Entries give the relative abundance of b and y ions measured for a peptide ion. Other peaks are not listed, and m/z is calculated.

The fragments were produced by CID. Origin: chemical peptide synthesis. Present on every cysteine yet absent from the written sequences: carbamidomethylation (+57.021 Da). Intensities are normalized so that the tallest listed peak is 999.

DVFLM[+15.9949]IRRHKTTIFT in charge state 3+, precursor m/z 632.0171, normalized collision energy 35
215.103 46 b2
267.134 89 y2
362.171 33 b3
380.218 3 y3
424.237 7 y7^2
446.241 16 b7^2
475.255 12 b4
481.266 9 y4
502.288 29 y8^2
524.292 22 b8^2
580.338 51 y9^2
592.821 999 b9^2
656.869 46 b10^2
707.393 157 b11^2
710.398 62 y11^2
710.408 62 y6
735.375 33 b6
757.917 67 b12^2
814.459 779 b13^2
840.474 317 y13^2
847.467 19 y7
887.993 766 b14^2
890.009 10 y14^2
891.476 9 b7
1003.568 3 y8
1047.577 7 b8
1159.669 2 y9

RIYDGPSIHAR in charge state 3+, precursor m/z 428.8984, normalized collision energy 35
123.582 1 y2^2
175.119 83 y1
192.111 61 y3^2
217.132 4 b3^2
246.156 106 y2
248.653 56 y4^2
270.192 20 b2
292.169 25 y5^2
303.156 30 b5^2
340.696 164 y6^2
351.682 40 b6^2
369.206 999 y7^2
383.215 359 y3
395.198 28 b7^2
433.256 18 b3
496.299 144 y4
520.270 66 b9^2
548.283 638 b4
555.788 19 b10^2
564.793 87 y10^2
583.331 159 y5
605.304 180 b5
680.384 15 y6
702.357 3 b6
737.405 9 y7
789.389 50 b7
852.432 4 y8
902.473 28 b8
1015.496 1 y9

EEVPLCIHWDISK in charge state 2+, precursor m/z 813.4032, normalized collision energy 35
234.145 10 y2
259.092 39 b2
347.229 44 y3
358.161 21 b3
393.201 7 y6^2
455.214 11 b4
462.256 25 y4
489.739 5 b8^2
529.758 27 y8^2
568.298 22 b5
582.779 44 b9^2
586.300 31 y9^2
634.826 999 y10^2
640.292 28 b10^2
648.335 106 y5
684.361 166 y11^2
728.328 61 b6
740.350 34 b12^2
748.882 29 y12^2
785.394 234 y6
841.412 21 b7
898.478 52 y7
978.471 42 b8
1058.509 86 y8
1164.551 28 b9
1171.593 30 y9
1268.646 379 y10
1279.578 35 b10
1367.714 26 y11
1392.662 53 b11
1479.694 26 b12
1496.757 7 y12

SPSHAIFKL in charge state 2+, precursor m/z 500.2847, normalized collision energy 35
185.092 55 b2
260.197 203 y2
272.124 23 b3
296.197 21 y5^2
297.156 6 b6^2
364.726 172 y6^2
370.690 19 b7^2
407.265 233 y3
408.242 419 y7^2
409.183 250 b4
434.737 775 b8^2
456.769 405 y8^2
480.220 165 b5
520.349 94 y4
591.386 209 y5
593.304 517 b6
728.445 172 y6
740.373 999 b7
815.477 159 y7
868.468 141 b8
912.530 8 y8

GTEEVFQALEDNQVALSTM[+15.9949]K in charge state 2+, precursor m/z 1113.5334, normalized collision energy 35
395.196 120 y3
417.162 18 b4
482.228 673 y4
516.230 64 b5
595.312 305 y5
626.298 10 y11^2
663.298 59 b6
666.349 645 y6
718.359 8 y13^2
765.417 243 y7
782.388 16 y14^2
791.357 101 b7
855.922 35 y15^2
862.394 239 b8
893.476 127 y8
905.456 29 y16^2
969.977 18 y17^2
975.478 333 b9
1007.519 345 y9
1034.499 10 y18^2
1104.521 22 b10
1122.546 379 y10
1219.548 152 b11
1251.589 999 y11
1333.591 75 b12
1364.673 689 y12
1435.710 587 y13
1461.649 158 b13
1560.718 430 b14
1563.768 208 y14
1631.755 223 b15
1710.837 266 y15
1744.839 625 b16
1809.905 19 y16
1831.871 130 b17
1932.919 18 b18
1938.948 2 y17

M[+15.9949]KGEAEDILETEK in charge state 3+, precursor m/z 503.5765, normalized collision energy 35
147.113 7 y1
167.083 2 b3^2
189.105 1 y3^2
231.604 3 b4^2
253.626 3 y4^2
267.123 12 b5^2
276.138 33 b2
276.155 33 y2
310.169 81 y5^2
331.644 163 b6^2
333.159 9 b3
366.711 133 y6^2
377.203 115 y3
389.158 300 b7^2
424.224 114 y7^2
445.700 608 b8^2
462.202 25 b4
502.242 1 b9^2
506.246 11 y4
524.264 8 y9^2
533.239 53 b5
566.763 135 b10^2
588.785 1 y10^2
617.287 48 b11^2
617.296 48 y11^2
619.330 999 y5
662.281 186 b6
681.343 3 y12^2
681.808 49 b12^2
732.414 98 y6
777.308 365 b7
847.441 128 y7
890.392 123 b8
976.483 2 y8
1003.477 3 b9
1047.520 1 y9
1132.519 1 b10

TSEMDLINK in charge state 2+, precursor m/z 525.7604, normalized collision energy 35
189.087 232 b2
244.166 55 y4^2
261.156 253 y2
318.130 103 b3
367.199 2 y6^2
374.240 160 y3
431.721 99 y7^2
449.170 75 b4
475.237 79 y8^2
487.324 138 y4
564.197 80 b5
602.351 317 y5
677.281 86 b6
733.391 562 y6
790.365 161 b7
862.434 999 y7
904.408 65 b8
949.466 79 y8

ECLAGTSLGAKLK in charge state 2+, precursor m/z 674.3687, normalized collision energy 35
260.197 92 y2
290.081 180 b2
315.221 7 y6^2
388.292 80 y3
403.165 134 b3
409.261 9 y8^2
437.771 44 y9^2
459.329 49 y4
473.290 73 y10^2
474.202 71 b4
516.350 225 y5
531.223 41 b5
601.316 62 b12^2
609.847 353 y12^2
629.434 192 y6
632.271 32 b6
716.466 375 y7
719.303 13 b7
817.514 228 y8
832.387 28 b8
874.536 999 y9
889.408 26 b9
945.573 725 y10
960.445 27 b10
1058.657 358 y11
1088.541 49 b11
1201.625 135 b12
1218.688 5 y12